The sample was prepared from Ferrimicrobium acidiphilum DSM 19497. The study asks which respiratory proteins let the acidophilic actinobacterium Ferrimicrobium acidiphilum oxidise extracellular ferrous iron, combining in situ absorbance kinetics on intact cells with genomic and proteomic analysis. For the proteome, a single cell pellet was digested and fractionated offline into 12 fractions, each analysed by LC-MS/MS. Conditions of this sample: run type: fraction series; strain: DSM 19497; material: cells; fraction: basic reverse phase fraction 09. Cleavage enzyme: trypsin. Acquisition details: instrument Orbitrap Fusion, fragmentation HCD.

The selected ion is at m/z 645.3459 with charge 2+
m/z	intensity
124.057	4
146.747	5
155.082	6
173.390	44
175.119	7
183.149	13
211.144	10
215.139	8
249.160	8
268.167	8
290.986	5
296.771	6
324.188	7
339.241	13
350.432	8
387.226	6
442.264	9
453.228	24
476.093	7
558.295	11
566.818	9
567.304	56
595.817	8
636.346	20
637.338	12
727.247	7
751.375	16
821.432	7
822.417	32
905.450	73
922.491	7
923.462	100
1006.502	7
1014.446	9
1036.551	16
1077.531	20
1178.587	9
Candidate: VGPITAN(deam)YAGVAR
Assignment confidence: 95%
Runners-up: none in contention
Mods: deamidation on N7
Formula: C57H92N16O18
Calculated mass: 1288.6776 Da
Measured neutral mass: 1288.677 Da
Fragment ions: {"y1": 175.119, "y6": 636.346, "y7": 751.375, "y8": 822.417, "y9": 923.462, "y10": 1036.551, "y11 2+": 567.304, "y12 2+": 595.817, "y9-H2O": 905.450, "y9-H2O 2+": 453.228, "y11-H2O 2+": 558.295, "GP internal": 155.082, "PI-CO internal": 183.149, "PI internal": 211.144, "IT internal": 215.139, "GPI internal": 268.167}